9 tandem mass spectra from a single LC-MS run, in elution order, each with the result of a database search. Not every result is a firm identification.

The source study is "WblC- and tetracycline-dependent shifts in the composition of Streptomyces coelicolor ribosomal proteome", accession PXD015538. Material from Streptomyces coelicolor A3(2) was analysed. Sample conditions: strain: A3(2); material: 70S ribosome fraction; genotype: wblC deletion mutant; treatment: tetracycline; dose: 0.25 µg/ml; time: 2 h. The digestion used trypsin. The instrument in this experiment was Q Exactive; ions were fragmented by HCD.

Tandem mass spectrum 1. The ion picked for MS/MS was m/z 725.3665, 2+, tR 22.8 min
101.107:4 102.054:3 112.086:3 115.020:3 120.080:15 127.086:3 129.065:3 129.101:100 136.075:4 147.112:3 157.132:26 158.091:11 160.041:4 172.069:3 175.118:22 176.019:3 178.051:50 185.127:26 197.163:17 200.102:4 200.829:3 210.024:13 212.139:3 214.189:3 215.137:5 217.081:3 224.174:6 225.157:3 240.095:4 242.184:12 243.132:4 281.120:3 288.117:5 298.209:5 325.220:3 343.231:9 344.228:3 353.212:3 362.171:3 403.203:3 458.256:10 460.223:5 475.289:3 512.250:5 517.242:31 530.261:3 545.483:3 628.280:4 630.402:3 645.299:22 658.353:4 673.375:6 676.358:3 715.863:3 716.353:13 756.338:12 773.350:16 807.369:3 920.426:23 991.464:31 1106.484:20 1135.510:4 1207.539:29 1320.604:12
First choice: KLTDAFQQGGGNGR isolated at M+1
Match confidence: confident, 99%
Explained intensity: 52%
Bond coverage: 11 of 13
From protein: Translation initiation factor IF-2 (infB, Q8CJQ8)
Organism: Streptomyces coelicolor
Fragment annotation: 101.107 (a1), 112.086 (imm(R-NH3)), 120.080 (imm(F)), 158.091 (y1-NH3), 172.069 (int. GN), 175.118 (y1), 214.189 (a2), 215.137 (int. LT), 217.081 (int. TD), 224.174 (b2-H2O), 225.157 (b2-NH3), 242.184 (b2), 288.117 (int. TDA), 325.220 (b3-H2O), 343.231 (b3), 403.203 (y4), 458.256 (b4), 460.223 (y5), 517.242 (y6), 628.280 (y7-NH3), 645.299 (y7), 658.353 (b6-H2O), 676.358 (b6), 715.863 (precursor-H2O 2+), 716.353 (precursor-NH3 2+), 756.338 (y8-NH3), 773.350 (y8), 920.426 (y9), 991.464 (y10), 1106.484 (y11), 1207.539 (y12), 1320.604 (y13)

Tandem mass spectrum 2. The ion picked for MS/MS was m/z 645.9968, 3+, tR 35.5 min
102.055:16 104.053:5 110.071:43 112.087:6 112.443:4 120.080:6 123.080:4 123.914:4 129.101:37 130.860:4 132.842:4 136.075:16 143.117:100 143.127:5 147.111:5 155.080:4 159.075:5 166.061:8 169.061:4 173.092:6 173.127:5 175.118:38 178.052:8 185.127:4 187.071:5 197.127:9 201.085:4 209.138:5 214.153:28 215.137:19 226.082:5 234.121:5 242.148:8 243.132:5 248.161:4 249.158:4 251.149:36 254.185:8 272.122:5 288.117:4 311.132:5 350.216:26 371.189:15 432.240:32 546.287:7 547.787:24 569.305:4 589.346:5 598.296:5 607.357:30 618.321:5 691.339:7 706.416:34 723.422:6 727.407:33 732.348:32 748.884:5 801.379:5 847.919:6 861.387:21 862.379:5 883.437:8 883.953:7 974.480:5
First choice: [Carbamidomethyl]-LAEALATDAPLTHDERR
Match confidence: possible, 40%
Competing matches: another sequence or form (possible, 60%)
Fragment annotation: 102.055 (imm(E)), 110.071 (imm(H)), 112.087 (imm(R-NH3)), 143.117 (a1), 175.118 (y1), 214.153 (a2), 242.148 (b2), 272.122 (int. AEA), 288.117 (int. ATD), 371.189 (b3), 547.787 (y9 2+), 691.339 (y12 2+), 847.919 (y15 2+), 883.437 (y16 2+)

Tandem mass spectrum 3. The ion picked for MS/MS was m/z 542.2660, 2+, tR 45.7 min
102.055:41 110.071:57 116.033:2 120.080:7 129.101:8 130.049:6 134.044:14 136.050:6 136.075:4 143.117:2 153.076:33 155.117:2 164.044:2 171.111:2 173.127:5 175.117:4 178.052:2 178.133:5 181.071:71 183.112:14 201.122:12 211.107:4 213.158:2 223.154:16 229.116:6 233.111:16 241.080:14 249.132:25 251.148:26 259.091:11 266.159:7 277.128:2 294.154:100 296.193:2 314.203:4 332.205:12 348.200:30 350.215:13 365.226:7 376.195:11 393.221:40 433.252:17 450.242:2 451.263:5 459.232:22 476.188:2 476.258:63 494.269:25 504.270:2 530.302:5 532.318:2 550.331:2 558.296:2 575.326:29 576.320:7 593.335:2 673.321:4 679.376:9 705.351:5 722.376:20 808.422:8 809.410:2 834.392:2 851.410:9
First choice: [Carbamyl]-HLVTVEEVD
Match confidence: probable, 90%
Explained intensity: 68%
Bond coverage: 8 of 8
From protein: Large ribosomal subunit protein uL30 (rpmD, P46789)
Organism: Streptomyces coelicolor
Fragment annotation: 102.055 (imm(E)), 110.071 (imm(H)), 116.033 (y1-H2O), 134.044 (y1), 153.076 (a1), 173.127 (int. VT-CO), 181.071 (b1), 183.112 (int. VT-H2O), 201.122 (int. VT), 211.107 (int. VE-H2O), 213.158 (int. LV), 229.116 (int. VE), 233.111 (y2), 241.080 (int. EE-H2O), 259.091 (int. EE), 266.159 (a2), 294.154 (b2), 296.193 (int. LVT-H2O), 314.203 (int. LVT), 365.226 (a3), 393.221 (b3), 476.258 (b4-H2O), 494.269 (b4), 575.326 (b5-H2O), 593.335 (b5), 722.376 (b6), 851.410 (b7)

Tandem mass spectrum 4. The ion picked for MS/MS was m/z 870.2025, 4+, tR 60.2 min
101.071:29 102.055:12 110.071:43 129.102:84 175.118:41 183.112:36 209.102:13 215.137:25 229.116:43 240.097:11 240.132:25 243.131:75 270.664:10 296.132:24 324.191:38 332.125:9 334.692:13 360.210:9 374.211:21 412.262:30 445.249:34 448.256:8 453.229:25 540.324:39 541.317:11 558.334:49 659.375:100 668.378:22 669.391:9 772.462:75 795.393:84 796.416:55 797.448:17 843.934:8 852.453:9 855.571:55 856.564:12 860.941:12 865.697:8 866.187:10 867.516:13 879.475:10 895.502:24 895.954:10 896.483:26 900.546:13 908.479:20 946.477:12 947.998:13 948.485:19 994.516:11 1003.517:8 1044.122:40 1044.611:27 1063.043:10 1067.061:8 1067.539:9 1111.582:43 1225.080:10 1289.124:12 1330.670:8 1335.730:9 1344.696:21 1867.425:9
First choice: RAALQQQVTDLETQHATLQGEEEKLTLAAQR isolated at M+1
Match confidence: probable, 95%
Explained intensity: 54%
Bond coverage: 17 of 30
From protein: PspA/IM30 family protein (SCO2168, Q9S2R8)
Organism: Streptomyces coelicolor
Fragment annotation: 101.071 (imm(Q)), 102.055 (imm(E)), 110.071 (imm(H)), 175.118 (y1), 209.102 (int. HA), 215.137 (int. TL), 229.116 (int. DL), 243.131 (int. LE), 270.664 (b5 2+), 334.692 (b6 2+), 374.211 (y3), 412.262 (b4), 445.249 (y4), 448.256 (b8 2+), 540.324 (b5), 558.334 (y5), 659.375 (y6), 668.378 (b6), 772.462 (y7), 865.697 (precursor-NH3 4+), 879.475 (y16 2+), 895.502 (b8), 895.954 (b16 2+), 900.546 (y8), 946.477 (b17 2+), 947.998 (y17 2+), 994.516 (b18-NH3 2+), 1003.517 (y18-NH3 2+), 1067.061 (b19 2+), 1111.582 (b10), 1289.124 (b23 2+), 1344.696 (y12)

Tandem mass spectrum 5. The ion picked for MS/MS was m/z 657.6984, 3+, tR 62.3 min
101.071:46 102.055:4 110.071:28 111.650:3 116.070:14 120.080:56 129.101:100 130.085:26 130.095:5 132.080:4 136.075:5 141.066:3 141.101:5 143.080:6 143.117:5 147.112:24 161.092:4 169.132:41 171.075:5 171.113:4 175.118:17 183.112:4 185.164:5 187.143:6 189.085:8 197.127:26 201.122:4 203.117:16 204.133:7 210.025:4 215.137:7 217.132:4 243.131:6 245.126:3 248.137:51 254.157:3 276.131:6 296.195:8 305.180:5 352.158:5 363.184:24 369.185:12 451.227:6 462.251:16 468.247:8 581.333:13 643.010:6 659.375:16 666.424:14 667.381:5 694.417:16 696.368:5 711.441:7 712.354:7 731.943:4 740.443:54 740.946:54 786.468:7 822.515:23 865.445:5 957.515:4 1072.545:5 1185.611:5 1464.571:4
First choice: [Carbamidomethyl]-AFTDPRDVLLKPVVSEK
Match confidence: possible, 40%
Competing matches: another sequence or form (possible, 60%)
Fragment annotation: 101.071 (a1), 102.055 (imm(E)), 120.080 (imm(F)), 129.101 (y1-H2O), 130.085 (y1-NH3), 147.112 (y1), 248.137 (a2), 276.131 (b2), 296.195 (int. PVV), 363.184 (y3), 369.185 (int. DPR), 462.251 (y4), 581.333 (int. PRDVL), 694.417 (int. PRDVLL), 731.943 (y13-NH3 2+), 740.443 (y13 2+), 740.946 (y13 2+ 13C), 786.468 (y7), 1072.545 (b9), 1185.611 (b10)

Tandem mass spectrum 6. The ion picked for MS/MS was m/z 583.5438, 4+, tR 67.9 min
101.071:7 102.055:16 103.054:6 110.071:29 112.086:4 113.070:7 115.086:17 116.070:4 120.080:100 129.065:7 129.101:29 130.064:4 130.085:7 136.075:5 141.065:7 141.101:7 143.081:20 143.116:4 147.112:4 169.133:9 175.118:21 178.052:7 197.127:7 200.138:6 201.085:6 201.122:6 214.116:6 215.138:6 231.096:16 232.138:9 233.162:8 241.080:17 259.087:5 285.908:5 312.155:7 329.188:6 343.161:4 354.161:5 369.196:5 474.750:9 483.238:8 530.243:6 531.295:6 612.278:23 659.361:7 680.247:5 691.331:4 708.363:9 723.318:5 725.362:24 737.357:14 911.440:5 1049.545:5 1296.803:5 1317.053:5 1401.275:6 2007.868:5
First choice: EELFNLRFQAATGQLENHGR isolated at M+1
Match confidence: probable, 90%
Explained intensity: 56%
Bond coverage: 7 of 19
From protein: Large ribosomal subunit protein uL29 (rpmC, Q9L0D2)
Organism: Streptomyces coelicolor
Fragment annotation: 101.071 (imm(Q)), 102.055 (a1), 110.071 (imm(H)), 112.086 (imm(R-NH3)), 115.086 (int. AA-CO), 120.080 (imm(F)), 143.081 (int. AA), 175.118 (y1), 231.096 (a2), 232.138 (y2), 241.080 (b2-H2O), 259.087 (b2), 354.161 (b3-H2O), 369.196 (y3), 483.238 (y4), 531.295 (int. FNLR), 612.278 (y5), 725.362 (y6)

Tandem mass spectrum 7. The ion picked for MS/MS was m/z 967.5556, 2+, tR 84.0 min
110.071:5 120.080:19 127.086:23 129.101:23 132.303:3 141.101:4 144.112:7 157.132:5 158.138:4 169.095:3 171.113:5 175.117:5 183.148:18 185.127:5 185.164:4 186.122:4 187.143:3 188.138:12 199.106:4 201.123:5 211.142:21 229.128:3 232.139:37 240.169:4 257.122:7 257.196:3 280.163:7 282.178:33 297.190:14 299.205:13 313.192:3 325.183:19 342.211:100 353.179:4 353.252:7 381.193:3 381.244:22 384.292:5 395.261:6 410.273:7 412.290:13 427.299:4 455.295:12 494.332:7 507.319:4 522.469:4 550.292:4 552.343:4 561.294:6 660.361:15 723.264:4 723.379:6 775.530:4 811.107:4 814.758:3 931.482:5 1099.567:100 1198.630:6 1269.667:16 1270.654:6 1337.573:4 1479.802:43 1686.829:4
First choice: IGK[Carbamyl]LPIAVPAGVDVTIDGR
Match confidence: possible, 45%
Competing matches: [Carbamyl]-IGKLPIAVPAGVDVTIDGR (possible, 40%)
From protein: Large ribosomal subunit protein uL6 (rplF, P46786)
Organism: Streptomyces coelicolor
Fragment annotation, taking the likeliest candidate: 141.101 (int. PA-CO), 157.132 (int. IA-CO), 169.095 (int. PA), 171.113 (b2), 175.117 (y1), 183.148 (int. LP-CO), 185.127 (int. IA), 201.123 (int. VT), 211.142 (int. LP), 229.128 (int. GK[Carbamyl]), 232.139 (y2), 282.178 (int. PIA), 325.183 (b3-NH3), 342.211 (b3), 381.244 (int. PIAV), 395.261 (int. LPIA), 427.299 (a4), 455.295 (b4), 550.292 (y11 2+), 552.343 (b5), 561.294 (y5), 660.361 (y6), 931.482 (y9), 1099.567 (y11), 1198.630 (y12), 1269.667 (y13), 1479.802 (y15)

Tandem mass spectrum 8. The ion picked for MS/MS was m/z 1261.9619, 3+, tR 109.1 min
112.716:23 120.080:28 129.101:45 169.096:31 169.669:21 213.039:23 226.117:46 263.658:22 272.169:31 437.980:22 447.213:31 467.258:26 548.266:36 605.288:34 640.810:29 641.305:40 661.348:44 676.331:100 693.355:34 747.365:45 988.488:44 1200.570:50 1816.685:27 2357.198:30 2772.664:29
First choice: FDVTAAAAVAVAGPAAPGAPVEAAAEQDEFDVILTGAGDK isolated at M+1
Match confidence: possible, 60%
Competing matches: another sequence or form (possible, 40%)
Fragment annotation: 120.080 (imm(F)), 129.101 (y1-H2O), 169.096 (int. PA), 226.117 (int. AGP), 447.213 (y5), 548.266 (y6), 605.288 (b6), 661.348 (y7), 676.331 (b7), 747.365 (b8), 1200.570 (y24 2+)

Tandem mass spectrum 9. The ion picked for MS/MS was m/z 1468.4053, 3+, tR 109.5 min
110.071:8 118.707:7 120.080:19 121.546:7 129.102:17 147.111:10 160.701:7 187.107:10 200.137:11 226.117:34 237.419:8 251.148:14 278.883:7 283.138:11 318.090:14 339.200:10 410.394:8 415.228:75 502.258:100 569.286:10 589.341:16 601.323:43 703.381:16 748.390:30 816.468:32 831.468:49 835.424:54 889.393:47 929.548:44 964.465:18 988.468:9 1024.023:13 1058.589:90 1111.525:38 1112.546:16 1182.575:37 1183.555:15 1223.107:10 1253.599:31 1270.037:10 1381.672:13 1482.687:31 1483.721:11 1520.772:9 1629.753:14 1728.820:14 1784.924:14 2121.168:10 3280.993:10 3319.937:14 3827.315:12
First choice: NLPQIHILEPGQLN[Deamidated]TYDVLVSDDVVFTQAAFESFVSGPNK
Match confidence: possible, 55%
Competing matches: NLPQIHILEPGQLNTYDVLVSDDVVFTQAAFESFVSGPNK isolated at M+1 (unlikely, 25%); NLPQIHILEPGQ[Deamidated]LNTYDVLVSDDVVFTQAAFESFVSGPNK (unlikely, 10%)
From protein: Large ribosomal subunit protein uL4 (rplD, Q9L0D9)
Organism: Streptomyces coelicolor
Fragment annotation, taking the likeliest candidate: 110.071 (imm(H)), 120.080 (imm(F)), 129.102 (y1-H2O), 147.111 (y1), 187.107 (int. VS), 200.137 (a2), 226.117 (int. PQ), 251.148 (int. IH), 283.138 (int. PGQ), 318.090 (int. SDD), 339.200 (int. LPQ), 415.228 (y4), 502.258 (y5), 589.341 (int. PQIHI), 601.323 (y6), 703.381 (b6), 748.390 (y7), 816.468 (b7), 835.424 (y8), 929.548 (b8), 964.465 (y9), 1024.023 (b18 2+), 1058.589 (b9), 1111.525 (y10), 1182.575 (y11), 1253.599 (y12), 1381.672 (y13), 1482.687 (y14), 1629.753 (y15), 1728.820 (y32-H2O 2+)